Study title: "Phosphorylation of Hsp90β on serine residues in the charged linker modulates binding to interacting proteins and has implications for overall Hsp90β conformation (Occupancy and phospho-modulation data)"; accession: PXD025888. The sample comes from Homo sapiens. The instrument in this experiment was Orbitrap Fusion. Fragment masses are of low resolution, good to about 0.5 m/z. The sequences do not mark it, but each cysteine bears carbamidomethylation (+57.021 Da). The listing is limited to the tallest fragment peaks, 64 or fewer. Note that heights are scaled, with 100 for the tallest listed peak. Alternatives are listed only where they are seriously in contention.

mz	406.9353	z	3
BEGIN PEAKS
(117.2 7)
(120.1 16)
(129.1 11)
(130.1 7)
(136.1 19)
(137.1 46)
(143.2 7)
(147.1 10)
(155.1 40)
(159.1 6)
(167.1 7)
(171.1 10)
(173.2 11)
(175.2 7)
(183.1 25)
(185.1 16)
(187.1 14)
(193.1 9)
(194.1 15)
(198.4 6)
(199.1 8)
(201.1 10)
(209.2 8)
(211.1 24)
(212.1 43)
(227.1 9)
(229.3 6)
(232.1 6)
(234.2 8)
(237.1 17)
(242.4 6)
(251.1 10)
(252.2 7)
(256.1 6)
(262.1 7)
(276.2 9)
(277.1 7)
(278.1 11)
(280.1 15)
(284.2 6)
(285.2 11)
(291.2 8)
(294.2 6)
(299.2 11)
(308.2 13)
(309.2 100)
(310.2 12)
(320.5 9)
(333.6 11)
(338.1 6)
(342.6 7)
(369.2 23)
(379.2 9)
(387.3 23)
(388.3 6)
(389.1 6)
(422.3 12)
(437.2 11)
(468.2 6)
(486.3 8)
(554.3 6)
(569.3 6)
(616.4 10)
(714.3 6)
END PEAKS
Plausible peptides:
1. K[Label:13C(6)15N(2)]IHVTPLIPGK[Label:13C(6)15N(2)] (0.99)
Modified residues: a heavy SILAC label on K1 and a heavy SILAC label on K11 | Formula: C45[13C]12H99N11[15N]4O13 | Theoretical neutral mass: 1217.7831 Da | Error: +0.8 ppm | Share of listed intensity explained: 42% | Bond coverage: 7 of 10 | Protein match: Cleavage stimulation factor subunit 2 tau variant (CSTF2T, Q9H0L4) | Observed mass: 1217.784 Da | Order taken from the database: K1-H3, P6-L7
Matched peaks:
BEGIN PEAKS
(117.2 7) = ?
(120.1 16) = ?
(129.1 11) = ?
(130.1 7) = ?
(136.1 19) = ?
(137.1 46) = y1-H2O
(143.2 7) = ?
(147.1 10) = ?
(155.1 40) = y1
(159.1 6) = ?
(167.1 7) = ?
(171.1 10) = ?
(173.2 11) = ?
(175.2 7) = ?
(183.1 25) = ?
(185.1 16) = ?
(187.1 14) = ?
(193.1 9) = ?
(194.1 15) = y2-H2O or b3²⁺
(198.4 6) = ?
(199.1 8) = ?
(201.1 10) = ?
(209.2 8) = ?
(211.1 24) = ?
(212.1 43) = y2
(227.1 9) = ?
(229.3 6) = ?
(232.1 6) = b2-H2O
(234.2 8) = ?
(237.1 17) = ?
(242.4 6) = ?
(251.1 10) = ?
(252.2 7) = ?
(256.1 6) = ?
(262.1 7) = ?
(276.2 9) = ?
(277.1 7) = ?
(278.1 11) = ?
(280.1 15) = ?
(284.2 6) = ?
(285.2 11) = b5-H2O²⁺
(291.2 8) = y3-H2O
(294.2 6) = b5²⁺
(299.2 11) = ?
(308.2 13) = ?
(309.2 100) = y3
(310.2 12) = ?
(320.5 9) = ?
(333.6 11) = ?
(338.1 6) = ?
(342.6 7) = ?
(369.2 23) = b3-H2O
(379.2 9) = ?
(387.3 23) = b3
(388.3 6) = b3 M+1
(389.1 6) = ?
(422.3 12) = y4
(437.2 11) = ?
(468.2 6) = ?
(486.3 8) = b4
(554.3 6) = ?
(569.3 6) = b5-H2O
(616.4 10) = ?
(714.3 6) = ?
END PEAKS